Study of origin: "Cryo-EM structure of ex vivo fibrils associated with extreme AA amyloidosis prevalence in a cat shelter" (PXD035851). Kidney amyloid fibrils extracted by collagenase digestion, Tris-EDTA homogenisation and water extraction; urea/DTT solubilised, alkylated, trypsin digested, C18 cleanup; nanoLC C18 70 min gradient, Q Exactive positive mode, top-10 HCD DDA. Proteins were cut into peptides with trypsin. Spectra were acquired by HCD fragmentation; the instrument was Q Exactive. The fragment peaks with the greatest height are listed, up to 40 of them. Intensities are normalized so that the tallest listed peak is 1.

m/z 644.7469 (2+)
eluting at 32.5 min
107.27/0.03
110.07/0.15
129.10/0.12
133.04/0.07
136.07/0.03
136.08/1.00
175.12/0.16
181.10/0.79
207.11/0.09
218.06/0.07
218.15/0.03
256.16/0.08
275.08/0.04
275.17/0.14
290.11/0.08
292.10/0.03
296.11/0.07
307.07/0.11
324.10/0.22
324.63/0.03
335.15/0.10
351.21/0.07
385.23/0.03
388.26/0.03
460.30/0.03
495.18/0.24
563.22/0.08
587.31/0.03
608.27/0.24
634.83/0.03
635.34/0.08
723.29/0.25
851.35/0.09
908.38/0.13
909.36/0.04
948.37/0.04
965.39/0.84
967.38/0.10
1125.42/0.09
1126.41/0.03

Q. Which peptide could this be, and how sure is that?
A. YC[+57.0215]GGQDLC[+57.0215]C[+57.0215]R (99%)

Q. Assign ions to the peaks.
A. imm(Y) 136.08 | y8 965.39 | y5 723.29 | y3 495.18 | y4 608.27 | b2 324.10 | y1 175.12 | y7 908.38 | y2 335.15 | y9 1125.42 | y6 851.35 | y9++ 563.22 | a2 296.11 | imm(C(cam)) 133.04 | int C[+57.0215]G 218.06 | int C[+57.0215]GG 275.08 | y8-NH3 948.37

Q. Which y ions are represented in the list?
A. y1, y2, y3, y4, y5, y6, y7, y8 and y9.

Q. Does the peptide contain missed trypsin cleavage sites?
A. No missed sites.

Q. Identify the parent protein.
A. SMB domain-containing protein (TINAGL1, A0ABI7Y9F1), residues 47 to 56.

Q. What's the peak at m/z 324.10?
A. m/z 324.10 corresponds to b2, i.e. the first 2 residues (YC), charge 1+.